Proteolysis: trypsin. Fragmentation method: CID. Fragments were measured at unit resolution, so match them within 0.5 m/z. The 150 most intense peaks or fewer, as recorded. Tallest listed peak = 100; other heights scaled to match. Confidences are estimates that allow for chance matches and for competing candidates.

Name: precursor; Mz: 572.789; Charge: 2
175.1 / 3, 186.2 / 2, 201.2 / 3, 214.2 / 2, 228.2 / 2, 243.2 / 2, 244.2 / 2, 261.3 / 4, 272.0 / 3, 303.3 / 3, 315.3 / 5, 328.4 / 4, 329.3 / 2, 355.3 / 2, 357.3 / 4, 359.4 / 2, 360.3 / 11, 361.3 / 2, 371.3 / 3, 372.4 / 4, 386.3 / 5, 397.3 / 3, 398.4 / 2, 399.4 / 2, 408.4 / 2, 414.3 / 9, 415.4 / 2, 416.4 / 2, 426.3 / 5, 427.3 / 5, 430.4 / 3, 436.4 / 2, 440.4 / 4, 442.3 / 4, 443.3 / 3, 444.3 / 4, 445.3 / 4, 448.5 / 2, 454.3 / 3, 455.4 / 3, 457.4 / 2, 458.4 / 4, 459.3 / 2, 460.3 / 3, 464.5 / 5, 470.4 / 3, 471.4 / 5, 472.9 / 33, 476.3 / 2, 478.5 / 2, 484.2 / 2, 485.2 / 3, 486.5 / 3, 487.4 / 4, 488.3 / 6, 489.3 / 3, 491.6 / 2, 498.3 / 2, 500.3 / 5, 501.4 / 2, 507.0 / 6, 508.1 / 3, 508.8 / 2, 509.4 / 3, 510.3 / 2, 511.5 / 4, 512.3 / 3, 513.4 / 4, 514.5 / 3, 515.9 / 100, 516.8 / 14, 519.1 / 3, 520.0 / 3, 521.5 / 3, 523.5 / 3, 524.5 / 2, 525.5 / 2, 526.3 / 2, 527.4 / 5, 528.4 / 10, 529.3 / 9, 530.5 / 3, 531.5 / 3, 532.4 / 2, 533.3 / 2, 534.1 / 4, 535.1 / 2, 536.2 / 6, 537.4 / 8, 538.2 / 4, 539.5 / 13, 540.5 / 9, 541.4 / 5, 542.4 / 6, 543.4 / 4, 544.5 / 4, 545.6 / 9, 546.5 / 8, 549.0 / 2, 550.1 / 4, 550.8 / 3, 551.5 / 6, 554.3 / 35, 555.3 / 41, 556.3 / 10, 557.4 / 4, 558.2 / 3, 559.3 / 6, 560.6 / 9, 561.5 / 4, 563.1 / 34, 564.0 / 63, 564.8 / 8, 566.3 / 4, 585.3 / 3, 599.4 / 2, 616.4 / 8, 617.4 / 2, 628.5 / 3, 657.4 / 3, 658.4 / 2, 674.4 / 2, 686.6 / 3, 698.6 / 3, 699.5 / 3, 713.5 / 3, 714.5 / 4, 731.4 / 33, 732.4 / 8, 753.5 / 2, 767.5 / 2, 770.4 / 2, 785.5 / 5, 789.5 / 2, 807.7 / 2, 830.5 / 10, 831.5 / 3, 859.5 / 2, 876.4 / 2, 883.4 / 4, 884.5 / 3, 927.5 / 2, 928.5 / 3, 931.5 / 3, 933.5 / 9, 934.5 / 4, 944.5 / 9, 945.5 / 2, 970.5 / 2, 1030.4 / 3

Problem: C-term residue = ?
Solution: It is arginine (R).

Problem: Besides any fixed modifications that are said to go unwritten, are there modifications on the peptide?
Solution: No reportable modification.

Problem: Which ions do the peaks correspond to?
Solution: 175.1 (y1+) | 201.2 (b2+) | 303.3 (y2+) | 315.3 (b3+) | 360.3 (y3+) | 361.3 (y3+ isotope) | 386.3 (a4+) | 397.3 (b4-NH3+) | 414.3 (b4+) | 415.4 (b4+ isotope) | 472.9 (y8++) | 488.3 (y4+) | 489.3 (y4+ isotope) | 564.0 (p-H2O++) | 599.4 (y5-NH3+) | 616.4 (y5+) | 617.4 (y5+ isotope) | 657.4 (b6+) | 731.4 (y6+) | 732.4 (y6+ isotope) | 785.5 (b7+) | 830.5 (y7+) | 831.5 (y7+ isotope) | 944.5 (y8+) | 945.5 (y8+ isotope) | 970.5 (b9+)

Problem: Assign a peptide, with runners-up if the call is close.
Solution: SLNVDQQGQR - very strong, 99%

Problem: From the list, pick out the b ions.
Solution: b2, b3, b4, b6, b7 and b9.

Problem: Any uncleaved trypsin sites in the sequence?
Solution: Count: 0.